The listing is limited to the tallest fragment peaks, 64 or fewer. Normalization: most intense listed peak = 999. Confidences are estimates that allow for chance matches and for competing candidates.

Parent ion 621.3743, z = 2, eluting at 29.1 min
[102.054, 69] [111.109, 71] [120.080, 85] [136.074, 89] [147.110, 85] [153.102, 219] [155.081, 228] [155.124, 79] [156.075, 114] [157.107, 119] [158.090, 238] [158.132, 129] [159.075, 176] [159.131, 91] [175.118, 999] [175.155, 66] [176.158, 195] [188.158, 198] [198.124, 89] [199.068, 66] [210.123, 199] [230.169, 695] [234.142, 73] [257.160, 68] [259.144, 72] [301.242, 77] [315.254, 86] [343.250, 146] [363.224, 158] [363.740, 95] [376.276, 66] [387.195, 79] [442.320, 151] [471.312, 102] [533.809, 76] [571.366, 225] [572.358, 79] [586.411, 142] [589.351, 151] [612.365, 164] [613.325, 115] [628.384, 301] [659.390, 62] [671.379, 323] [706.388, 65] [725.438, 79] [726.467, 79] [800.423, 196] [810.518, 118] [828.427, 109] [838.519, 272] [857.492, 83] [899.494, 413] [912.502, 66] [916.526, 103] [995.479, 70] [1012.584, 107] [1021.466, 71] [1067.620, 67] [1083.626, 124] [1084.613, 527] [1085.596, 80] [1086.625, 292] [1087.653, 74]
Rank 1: [TMT6plex]-IVEGPLQTR, moderate, 70%; alternatively [TMT6plex]-LVEGPLQTR, very low, 25%
I/L variants: identical fragment masses.
Observed mass: 1240.734 Da
Fragment ions for the leading candidate: y1 at 175.118 | y6 at 671.379 | y7 at 800.423 | y8 at 899.494 | b1 at 343.250 | b2 at 442.320 | b3 at 571.366 | b4 at 628.384 | b5 at 725.438 | b6 at 838.519 | b8 at 1067.620 | y1-H2O at 157.107 | y1-NH3 at 158.090 | y3-NH3 at 387.195 | a1 at 315.254 | precursor-H2O(2+) at 612.365 | immonium E at 102.054 | intact tag at 230.169

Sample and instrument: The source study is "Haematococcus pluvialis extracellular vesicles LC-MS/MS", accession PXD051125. Sample details: organism: Haematococcus pluvialis; material: extracellular vesicles from culture medium; treatment: high light (350 µmol/m2/s) and sodium acetate (45 mM) stress; extract: exosome protein extraction kit, tryptic peptides; method: TMT labelling, HPLC fractionation, LC-MS/MS. Proteins were subjected to digestion with trypsin.